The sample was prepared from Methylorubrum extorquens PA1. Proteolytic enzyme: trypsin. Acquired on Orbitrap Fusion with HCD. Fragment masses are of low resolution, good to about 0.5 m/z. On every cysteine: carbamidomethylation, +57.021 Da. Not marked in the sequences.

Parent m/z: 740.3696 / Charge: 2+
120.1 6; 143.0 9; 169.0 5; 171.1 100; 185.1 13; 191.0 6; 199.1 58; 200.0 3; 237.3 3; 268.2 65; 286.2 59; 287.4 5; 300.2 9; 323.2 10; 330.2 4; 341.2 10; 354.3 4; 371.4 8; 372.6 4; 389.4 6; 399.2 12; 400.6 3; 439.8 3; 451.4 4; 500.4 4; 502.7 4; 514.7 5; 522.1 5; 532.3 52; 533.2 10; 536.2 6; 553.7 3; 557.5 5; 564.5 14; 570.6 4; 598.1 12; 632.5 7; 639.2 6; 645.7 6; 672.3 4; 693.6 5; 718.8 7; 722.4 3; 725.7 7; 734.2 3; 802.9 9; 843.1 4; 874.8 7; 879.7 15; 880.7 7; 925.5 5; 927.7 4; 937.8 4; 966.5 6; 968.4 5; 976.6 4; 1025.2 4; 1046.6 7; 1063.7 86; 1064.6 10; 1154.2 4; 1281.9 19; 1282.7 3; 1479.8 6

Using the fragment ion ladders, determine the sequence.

The precursor appears at m/z 740.3696 with charge 2+; its neutral mass is 1478.725 Da.

y fragments, read from the C-terminus, starting with one water and one proton (19.018):
y? 451.4: +432.4 = a stretch that the mass alone does not identify
y? 564.5: +113.1 = L/I
y? 693.6: +129.1 = E
y? 879.7: +186.1 = W
y? 966.5: +86.8 = S
y? 1063.7: +97.2 = P
y? 1281.9: +218.2 = tentatively A + F, or A + M(+15.99), or M + S, order unknown
Step from the last y ion to MH+: 197.8 = tentatively P + T, or V + V, order unknown

b series, N-terminal end first, starting from the mass of a proton (1.007):
b2 199.1: +198.1 = tentatively P + T, or V + V, order unknown
b3 286.2: +87.1 = S

From b 286.2, y 1063.7 and the neutral mass: 130.8 = M

That gives <198.1>SMPSWEL<432.4>; these steps do not settle the rest. L = Leu or Ile.

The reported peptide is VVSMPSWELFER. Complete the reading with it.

VV accounts for the 198.1 gap (calc. 198.137).
FER accounts for the 432.4 gap (calc. 432.212).
Its calculated mass is 1478.723 Da, and the precursor gives 1478.725.

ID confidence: 0.99
Assignments:
* 171.1 = a2
* 1063.7 = y8
* 268.2 = b3-H2O
* 286.2 = b3
* 199.1 = b2
* 532.3 = y8++
* 1281.9 = y10
* 879.7 = y6
* 564.5 = y4
* 399.2 = b4-H2O
* 598.1 = y9++
* 1064.6 = y8 13C
* 880.7 = y6 13C
* 1046.6 = y8-NH3
* 966.5 = y7
* 389.4 = a4
* 120.1 = Imm-F
* 693.6 = y5
* 451.4 = y3
* 1282.7 = y10 13C